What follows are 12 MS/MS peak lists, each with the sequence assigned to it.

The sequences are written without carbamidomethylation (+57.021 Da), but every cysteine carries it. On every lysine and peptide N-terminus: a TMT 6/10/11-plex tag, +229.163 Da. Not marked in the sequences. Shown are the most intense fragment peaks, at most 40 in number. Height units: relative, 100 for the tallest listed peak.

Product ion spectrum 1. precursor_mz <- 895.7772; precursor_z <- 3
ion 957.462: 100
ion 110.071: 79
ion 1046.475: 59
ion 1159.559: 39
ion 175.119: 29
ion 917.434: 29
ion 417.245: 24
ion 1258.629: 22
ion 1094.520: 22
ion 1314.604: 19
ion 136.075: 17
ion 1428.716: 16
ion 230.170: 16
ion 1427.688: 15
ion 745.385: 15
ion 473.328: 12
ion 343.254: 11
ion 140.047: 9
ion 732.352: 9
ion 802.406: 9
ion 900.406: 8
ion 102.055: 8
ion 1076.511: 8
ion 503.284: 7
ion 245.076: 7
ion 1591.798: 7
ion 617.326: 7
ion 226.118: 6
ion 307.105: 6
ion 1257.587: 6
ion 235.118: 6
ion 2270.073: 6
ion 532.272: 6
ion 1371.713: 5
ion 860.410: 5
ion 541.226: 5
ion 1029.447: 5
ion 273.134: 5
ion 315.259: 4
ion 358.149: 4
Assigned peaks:
y_8	957.462
imm(H)	110.071
b_7	1046.475
b_8	1159.559
y_1	175.119
b_6	917.434
y_3	417.245
b_9	1258.629
y_9	1094.520
y_11	1314.604
imm(Y)	136.075
whole tag	230.170
y_12	1427.688
b_4	745.385
b_1	343.254
y_6	732.352
b_5	802.406
b_6-17	900.406
imm(E)	102.055
y_9-18	1076.511
b_2	503.284
internal DE	245.076
b_12	1591.798
b_3	617.326
internal PQ	226.118
y_10	1257.587
internal HP	235.118
y_4	532.272
b_10	1371.713
y_7	860.410
internal PQAED	541.226
b_7-17	1029.447
a_1	315.259
internal GYH	358.149
Ranking:
1. ICNQGDELVLGYHPQAEDIER (0.99)

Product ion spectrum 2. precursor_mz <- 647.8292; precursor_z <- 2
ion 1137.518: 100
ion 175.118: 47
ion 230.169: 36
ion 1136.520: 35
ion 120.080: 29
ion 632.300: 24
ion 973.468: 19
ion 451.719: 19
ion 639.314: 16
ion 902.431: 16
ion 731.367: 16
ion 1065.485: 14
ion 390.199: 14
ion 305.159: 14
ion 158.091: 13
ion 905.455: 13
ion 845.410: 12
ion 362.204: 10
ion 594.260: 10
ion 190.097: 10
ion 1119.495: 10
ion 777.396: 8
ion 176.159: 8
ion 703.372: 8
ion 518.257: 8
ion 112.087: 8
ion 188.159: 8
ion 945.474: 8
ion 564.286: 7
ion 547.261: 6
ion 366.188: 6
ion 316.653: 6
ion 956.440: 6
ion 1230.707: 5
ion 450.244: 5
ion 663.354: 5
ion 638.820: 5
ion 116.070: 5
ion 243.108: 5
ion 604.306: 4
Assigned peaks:
y_1	175.118
whole tag	230.169
imm(F)	120.080
b_3	632.300
b_7	973.468
parent-17(2+)	639.314
b_6	902.431
b_4	731.367
b_1	390.199
y_2-17	305.159
y_1-17	158.091
y_8	905.455
b_5	845.410
a_1	362.204
y_7	777.396
a_4	703.372
b_2	518.257
imm(R-17)	112.087
a_7	945.474
y_5	564.286
y_5-17	547.261
b_7-17	956.440
y_4	450.244
y_6	663.354
parent-18(2+)	638.820
internal QN	243.108
a_3	604.306
Ranking:
1. CQNVNGAFR (0.99)

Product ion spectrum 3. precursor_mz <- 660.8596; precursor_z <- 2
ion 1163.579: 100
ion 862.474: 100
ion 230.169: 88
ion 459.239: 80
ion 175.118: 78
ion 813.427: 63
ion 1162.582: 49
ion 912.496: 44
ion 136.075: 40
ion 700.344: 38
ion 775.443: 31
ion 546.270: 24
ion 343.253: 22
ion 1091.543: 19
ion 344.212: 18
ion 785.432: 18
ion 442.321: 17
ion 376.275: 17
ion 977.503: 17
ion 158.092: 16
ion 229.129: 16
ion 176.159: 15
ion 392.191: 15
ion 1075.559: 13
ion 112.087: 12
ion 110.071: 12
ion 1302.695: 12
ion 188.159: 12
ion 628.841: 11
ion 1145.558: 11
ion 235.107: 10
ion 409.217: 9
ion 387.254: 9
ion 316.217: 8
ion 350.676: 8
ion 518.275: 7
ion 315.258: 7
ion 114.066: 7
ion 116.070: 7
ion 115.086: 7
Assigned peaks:
y_8	862.474
whole tag	230.169
b_2	459.239
y_1	175.118
b_6	813.427
b_7	912.496
imm(Y)	136.075
b_5	700.344
y_7	775.443
b_3	546.270
b_1	344.212
a_6	785.432
y_9	977.503
y_1-17	158.092
y_2-17	229.129
y_3-17	392.191
b_8	1075.559
imm(R-17)	112.087
internal YA	235.107
y_3	409.217
a_1	316.217
a_3	518.275
Ranking:
1. NDSPGLVYAR (0.99)

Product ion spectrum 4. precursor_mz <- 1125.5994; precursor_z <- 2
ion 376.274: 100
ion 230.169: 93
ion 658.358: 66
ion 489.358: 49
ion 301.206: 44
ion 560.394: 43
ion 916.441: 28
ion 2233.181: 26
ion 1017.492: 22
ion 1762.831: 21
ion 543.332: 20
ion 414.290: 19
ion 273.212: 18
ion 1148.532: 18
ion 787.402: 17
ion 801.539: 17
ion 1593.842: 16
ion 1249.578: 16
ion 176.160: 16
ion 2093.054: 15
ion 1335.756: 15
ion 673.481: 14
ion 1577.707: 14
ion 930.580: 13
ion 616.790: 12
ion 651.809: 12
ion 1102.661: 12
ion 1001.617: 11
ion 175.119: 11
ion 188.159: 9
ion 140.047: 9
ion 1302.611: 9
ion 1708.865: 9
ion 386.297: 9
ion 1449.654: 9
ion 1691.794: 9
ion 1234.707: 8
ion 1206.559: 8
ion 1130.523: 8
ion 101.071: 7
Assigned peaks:
y_1	376.274
whole tag	230.169
b_4	658.358
y_2	489.358
b_1	301.206
y_3	560.394
b_6	916.441
b_7	1017.492
b_3	543.332
b_2	414.290
a_1	273.212
b_8	1148.532
b_5	787.402
y_5	801.539
b_9	1249.578
y_4	673.481
b_12	1577.707
y_6	930.580
y_8	1102.661
y_7	1001.617
b_10-18	1302.611
a_2	386.297
b_11	1449.654
b_8-18	1130.523
imm(Q)	101.071
Ranking:
1. ALEDEETMTAEQLAIK (0.99)

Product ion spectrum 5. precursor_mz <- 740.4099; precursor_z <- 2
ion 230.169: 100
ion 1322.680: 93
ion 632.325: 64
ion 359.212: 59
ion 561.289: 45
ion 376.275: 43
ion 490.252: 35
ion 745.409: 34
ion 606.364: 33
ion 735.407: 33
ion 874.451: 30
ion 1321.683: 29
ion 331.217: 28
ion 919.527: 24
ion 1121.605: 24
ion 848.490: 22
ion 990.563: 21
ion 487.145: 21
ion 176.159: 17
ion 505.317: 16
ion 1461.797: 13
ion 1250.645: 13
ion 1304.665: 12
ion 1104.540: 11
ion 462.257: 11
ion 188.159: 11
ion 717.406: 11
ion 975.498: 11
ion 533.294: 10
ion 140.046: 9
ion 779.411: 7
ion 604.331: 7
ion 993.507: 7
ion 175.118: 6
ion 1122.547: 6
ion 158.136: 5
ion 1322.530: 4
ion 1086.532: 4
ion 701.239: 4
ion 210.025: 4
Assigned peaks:
whole tag	230.169
b_4	632.325
b_1	359.212
b_3	561.289
y_1	376.275
b_2	490.252
b_5	745.409
y_3	606.364
y_4	735.407
b_6	874.451
a_1	331.217
y_6	919.527
y_8	1121.605
y_5	848.490
y_7	990.563
y_2	505.317
b_8	1104.540
a_2	462.257
b_7	975.498
a_3	533.294
a_4	604.331
b_8-18	1086.532
Ranking:
1. EMAAIETEK (0.99)

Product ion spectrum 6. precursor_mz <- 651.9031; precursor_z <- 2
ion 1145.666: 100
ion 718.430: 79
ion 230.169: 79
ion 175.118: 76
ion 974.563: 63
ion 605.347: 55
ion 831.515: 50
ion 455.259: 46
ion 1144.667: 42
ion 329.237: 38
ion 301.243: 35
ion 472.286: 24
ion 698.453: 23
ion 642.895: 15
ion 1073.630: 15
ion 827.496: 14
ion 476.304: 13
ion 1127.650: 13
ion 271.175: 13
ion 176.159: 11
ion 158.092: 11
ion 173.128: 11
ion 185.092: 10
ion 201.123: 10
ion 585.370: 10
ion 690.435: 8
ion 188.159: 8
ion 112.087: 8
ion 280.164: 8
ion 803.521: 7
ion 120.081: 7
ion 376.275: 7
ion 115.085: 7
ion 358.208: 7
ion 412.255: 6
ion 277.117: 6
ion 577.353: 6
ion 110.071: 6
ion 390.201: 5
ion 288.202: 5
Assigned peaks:
b_4	718.430
whole tag	230.169
y_1	175.118
y_8	974.563
b_3	605.347
b_5	831.515
y_4-17	455.259
b_1	329.237
a_1	301.243
y_4	472.286
y_6	698.453
parent-18(2+)	642.895
y_7	827.496
b_2	476.304
y_2-17	271.175
y_1-17	158.092
internal SL-28	173.128
internal PS	185.092
internal SL	201.123
y_5	585.370
a_4	690.435
imm(R-17)	112.087
a_5	803.521
imm(F)	120.081
y_3-17	358.208
internal FE	277.117
a_3	577.353
internal FEL	390.201
y_2	288.202
Ranking:
1. VFELIPSLR (0.99)

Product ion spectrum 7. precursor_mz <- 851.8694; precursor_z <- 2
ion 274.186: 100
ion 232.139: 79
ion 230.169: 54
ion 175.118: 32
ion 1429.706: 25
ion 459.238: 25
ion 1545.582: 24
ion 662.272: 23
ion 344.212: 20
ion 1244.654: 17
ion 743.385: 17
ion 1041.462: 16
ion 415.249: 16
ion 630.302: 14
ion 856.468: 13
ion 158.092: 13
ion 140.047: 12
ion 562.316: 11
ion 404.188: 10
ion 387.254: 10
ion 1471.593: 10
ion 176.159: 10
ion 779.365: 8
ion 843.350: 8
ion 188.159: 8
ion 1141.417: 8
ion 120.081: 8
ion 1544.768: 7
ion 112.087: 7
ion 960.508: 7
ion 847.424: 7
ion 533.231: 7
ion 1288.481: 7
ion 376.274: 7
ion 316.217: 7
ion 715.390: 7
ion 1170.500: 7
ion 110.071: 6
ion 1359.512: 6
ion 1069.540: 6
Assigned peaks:
y_2	232.139
whole tag	230.169
y_1	175.118
y_6	662.272
b_1	344.212
b_7	1041.462
b_2	415.249
y_1-17	158.092
b_3	562.316
y_4	404.188
a_2	387.254
b_11	1471.593
b_5	779.365
parent-17(2+)	843.350
y_10	1141.417
imm(F)	120.081
imm(R-17)	112.087
y_5	533.231
y_11	1288.481
a_1	316.217
b_8	1170.500
y_12	1359.512
Ranking:
1. NAFGCFDEEGDGR (0.99)

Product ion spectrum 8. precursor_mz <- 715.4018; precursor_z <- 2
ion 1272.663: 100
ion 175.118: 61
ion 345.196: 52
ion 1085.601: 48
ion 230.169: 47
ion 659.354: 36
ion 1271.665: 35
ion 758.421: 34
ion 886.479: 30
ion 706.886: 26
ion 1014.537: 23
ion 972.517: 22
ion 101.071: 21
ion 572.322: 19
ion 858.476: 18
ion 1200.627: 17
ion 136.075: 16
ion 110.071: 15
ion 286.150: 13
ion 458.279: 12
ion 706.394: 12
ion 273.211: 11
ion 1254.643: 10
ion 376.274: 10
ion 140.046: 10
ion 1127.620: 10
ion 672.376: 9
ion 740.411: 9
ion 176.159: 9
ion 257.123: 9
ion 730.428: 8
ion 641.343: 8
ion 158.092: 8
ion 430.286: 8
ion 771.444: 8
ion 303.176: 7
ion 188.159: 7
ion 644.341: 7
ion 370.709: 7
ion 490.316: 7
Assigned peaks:
y_1	175.118
b_1	345.196
y_9	1085.601
whole tag	230.169
b_4	659.354
b_5	758.421
b_6	886.479
parent-17(2+)	706.886
b_7	1014.537
y_8	972.517
imm(Q)	101.071
b_3	572.322
y_7	858.476
y_2-17	286.150
b_2	458.279
parent-18(2+)	706.394
b_8	1127.620
y_5	672.376
b_5-18	740.411
internal QQ	257.123
a_5	730.428
b_4-18	641.343
y_1-17	158.092
a_2	430.286
y_6	771.444
y_2	303.176
Ranking:
1. DLNSVQQLQR (0.99)

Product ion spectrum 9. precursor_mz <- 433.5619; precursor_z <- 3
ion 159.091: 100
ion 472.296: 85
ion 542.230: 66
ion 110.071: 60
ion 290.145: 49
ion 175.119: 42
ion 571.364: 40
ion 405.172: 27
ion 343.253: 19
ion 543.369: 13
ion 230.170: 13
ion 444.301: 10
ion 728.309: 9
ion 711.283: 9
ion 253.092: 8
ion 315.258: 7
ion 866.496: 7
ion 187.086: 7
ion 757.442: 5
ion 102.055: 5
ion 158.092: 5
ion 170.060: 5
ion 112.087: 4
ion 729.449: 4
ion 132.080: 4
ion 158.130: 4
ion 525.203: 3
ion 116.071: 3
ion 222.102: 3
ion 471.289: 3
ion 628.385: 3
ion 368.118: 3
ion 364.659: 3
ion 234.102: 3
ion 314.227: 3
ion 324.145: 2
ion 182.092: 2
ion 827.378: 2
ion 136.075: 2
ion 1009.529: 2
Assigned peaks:
imm(W)	159.091
b_2	472.296
y_4	542.230
imm(H)	110.071
y_2	290.145
y_1	175.119
b_3	571.364
y_3	405.172
b_1	343.253
a_3	543.369
whole tag	230.170
a_2	444.301
y_5	728.309
y_5-17	711.283
internal HD	253.092
a_1	315.258
b_4	757.442
imm(E)	102.055
y_1-17	158.092
imm(R-17)	112.087
a_4	729.449
y_4-17	525.203
internal HDD	368.118
y_5(2+)	364.659
internal WH	324.145
y_6	827.378
b_6	1009.529
Ranking:
1. IEVWHDDR (0.99)

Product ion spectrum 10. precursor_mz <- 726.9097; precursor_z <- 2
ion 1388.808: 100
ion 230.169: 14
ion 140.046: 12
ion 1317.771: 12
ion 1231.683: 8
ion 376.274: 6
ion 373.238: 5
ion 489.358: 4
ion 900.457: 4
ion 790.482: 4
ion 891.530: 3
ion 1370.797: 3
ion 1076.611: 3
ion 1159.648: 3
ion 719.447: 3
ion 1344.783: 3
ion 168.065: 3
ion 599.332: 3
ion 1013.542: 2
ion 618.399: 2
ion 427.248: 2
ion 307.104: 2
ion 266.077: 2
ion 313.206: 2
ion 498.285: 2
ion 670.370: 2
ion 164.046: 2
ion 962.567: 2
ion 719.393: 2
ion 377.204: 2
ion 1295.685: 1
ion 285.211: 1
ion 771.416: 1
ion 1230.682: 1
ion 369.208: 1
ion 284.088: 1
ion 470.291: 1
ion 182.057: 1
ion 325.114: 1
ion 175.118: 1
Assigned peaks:
whole tag	230.169
y_1	376.274
y_2	489.358
b_7-64	900.457
y_5	790.482
y_6	891.530
y_8	1076.611
y_4	719.447
b_4-64	599.332
b_8-64	1013.542
y_3	618.399
b_2-64	427.248
b_3-64	498.285
b_5-64	670.370
y_7	962.567
b_1	377.204
b_6-64	771.416
Ranking:
1. M[Oxidation]NATATELK (0.90)

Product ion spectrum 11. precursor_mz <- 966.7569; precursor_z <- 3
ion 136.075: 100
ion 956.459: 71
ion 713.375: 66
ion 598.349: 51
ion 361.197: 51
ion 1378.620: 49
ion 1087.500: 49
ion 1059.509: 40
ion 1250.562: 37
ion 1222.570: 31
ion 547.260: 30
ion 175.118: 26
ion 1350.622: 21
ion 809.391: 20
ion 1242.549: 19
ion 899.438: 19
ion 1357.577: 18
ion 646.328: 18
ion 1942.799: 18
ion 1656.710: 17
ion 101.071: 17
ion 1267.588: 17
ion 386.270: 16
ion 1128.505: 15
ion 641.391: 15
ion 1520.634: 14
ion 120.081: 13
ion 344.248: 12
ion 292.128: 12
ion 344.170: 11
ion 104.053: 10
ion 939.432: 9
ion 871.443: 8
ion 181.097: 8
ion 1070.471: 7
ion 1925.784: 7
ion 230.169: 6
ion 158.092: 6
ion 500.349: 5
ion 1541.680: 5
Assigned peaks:
imm(Y)	136.075
b_7	956.459
b_4	713.375
b_3	598.349
y_2	361.197
b_10	1378.620
b_8	1087.500
a_8	1059.509
b_9	1250.562
a_9	1222.570
y_4	547.260
y_1	175.118
a_10	1350.622
y_6	809.391
y_10	1242.549
b_6	899.438
y_11	1357.577
y_5	646.328
b_15	1942.799
b_12	1656.710
imm(Q)	101.071
b_1	386.270
y_9	1128.505
y_12	1520.634
imm(F)	120.081
internal YQ	292.128
y_2-17	344.170
imm(M)	104.053
b_7-17	939.432
a_6	871.443
b_8-17	1070.471
b_15-17	1925.784
whole tag	230.169
y_1-17	158.092
b_11	1541.680
Ranking:
1. RPDDGEGMYQYDNGDFYVGEWR (0.99)

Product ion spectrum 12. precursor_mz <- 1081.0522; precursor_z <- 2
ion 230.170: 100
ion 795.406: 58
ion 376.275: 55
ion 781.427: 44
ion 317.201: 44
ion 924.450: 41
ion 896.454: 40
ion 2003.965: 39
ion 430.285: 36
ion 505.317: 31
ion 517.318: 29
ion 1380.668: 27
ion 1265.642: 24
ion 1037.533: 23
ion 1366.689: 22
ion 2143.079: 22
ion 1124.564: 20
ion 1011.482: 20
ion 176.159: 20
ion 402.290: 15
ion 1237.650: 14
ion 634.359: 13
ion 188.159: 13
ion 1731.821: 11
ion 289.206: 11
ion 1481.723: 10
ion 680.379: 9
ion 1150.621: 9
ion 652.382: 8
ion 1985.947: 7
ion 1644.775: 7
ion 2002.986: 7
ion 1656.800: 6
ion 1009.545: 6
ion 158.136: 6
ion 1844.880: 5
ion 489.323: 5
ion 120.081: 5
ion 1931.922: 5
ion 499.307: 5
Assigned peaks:
whole tag	230.170
b_5	795.406
y_1	376.275
y_4	781.427
b_1	317.201
b_6	924.450
y_5	896.454
b_2	430.285
y_2	505.317
b_3	517.318
b_10	1380.668
b_9	1265.642
b_7	1037.533
y_9	1366.689
y_7	1124.564
y_6	1011.482
a_2	402.290
y_8	1237.650
y_3	634.359
y_12	1731.821
a_1	289.206
y_10	1481.723
b_4	680.379
b_8	1150.621
a_4	652.382
y_11	1644.775
y_13	1844.880
a_3	489.323
imm(F)	120.081
b_3-18	499.307
Ranking:
1. SLSYDELLDDFEEK (0.99)

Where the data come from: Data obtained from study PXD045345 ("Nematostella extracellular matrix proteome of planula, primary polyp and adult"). The sample was prepared from Nematostella vectensis. Digestion enzyme: trypsin. Which instrument? Q Exactive.